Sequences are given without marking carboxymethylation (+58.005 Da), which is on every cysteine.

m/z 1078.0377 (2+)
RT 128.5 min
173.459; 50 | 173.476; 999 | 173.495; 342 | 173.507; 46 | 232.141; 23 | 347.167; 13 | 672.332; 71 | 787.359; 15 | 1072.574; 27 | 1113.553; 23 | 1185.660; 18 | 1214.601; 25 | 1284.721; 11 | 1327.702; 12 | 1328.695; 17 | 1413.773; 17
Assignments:
232.141,y2
347.167,y3
672.332,y6
787.359,y7
1113.553,y11
1214.601,y12
Proposed sequence: FLEFQYLTGGLVDPEVN(+0.98)GR, probability 90%
Chemical formula: C99H147N23O31
Calculated monoisotopic mass: 2154.0633 Da
Precursor mass error: -1.2 ppm
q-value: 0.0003
Observed mass: 2154.061 Da

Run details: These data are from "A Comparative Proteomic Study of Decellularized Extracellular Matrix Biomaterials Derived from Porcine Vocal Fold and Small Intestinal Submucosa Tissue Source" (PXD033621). The origin of the sample is Sus scrofa. Sample conditions: material: vocal fold; treatment: decellularized. Proteins were proteolysed with trypsin. Recorded on Orbitrap Fusion.